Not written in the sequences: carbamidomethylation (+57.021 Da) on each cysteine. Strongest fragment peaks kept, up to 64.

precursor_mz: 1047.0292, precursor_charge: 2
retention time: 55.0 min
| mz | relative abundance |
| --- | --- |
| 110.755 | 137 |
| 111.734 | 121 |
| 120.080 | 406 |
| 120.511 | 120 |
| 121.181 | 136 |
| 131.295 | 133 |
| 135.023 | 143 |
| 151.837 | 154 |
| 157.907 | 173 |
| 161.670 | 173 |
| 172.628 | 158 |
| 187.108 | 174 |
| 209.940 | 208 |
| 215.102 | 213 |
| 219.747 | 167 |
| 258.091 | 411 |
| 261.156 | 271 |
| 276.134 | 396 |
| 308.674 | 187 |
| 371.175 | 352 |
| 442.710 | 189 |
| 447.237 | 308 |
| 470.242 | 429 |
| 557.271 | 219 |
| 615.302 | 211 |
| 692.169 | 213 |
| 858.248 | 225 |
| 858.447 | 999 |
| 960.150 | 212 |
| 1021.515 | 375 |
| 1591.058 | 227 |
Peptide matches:
  DVFQPCLVIYPQSVWNK (prob. 0.90)
PTMs: only the fixed ones
Molecular formula: C98H145N23O26S
Calculated mass: 2092.0452 Da
Precursor mass error: -0.6 ppm
Share of listed intensity explained: 45%
Cleavages seen: 5 of 16
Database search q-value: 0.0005
Observed mass: 2092.044 Da
Matched peaks:
y2: 261.156
y3: 447.237
y7: 858.447
y8: 1021.515
b2: 215.102
a2: 187.108
internal PCL: 371.175
internal PCLV: 470.242
immonium F: 120.080

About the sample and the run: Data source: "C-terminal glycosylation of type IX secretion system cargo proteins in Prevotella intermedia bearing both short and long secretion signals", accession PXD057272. The sample material stems from Prevotella intermedia ATCC 25611 = DSM 20706. Sample details: strain: ATCC 25611; medium: brain-heart infusion and tryptic soy broth with hemin, vitamin K and cysteine; time: 24 h growth. Enzyme: trypsin. Acquisition was done on Orbitrap Fusion Lumos.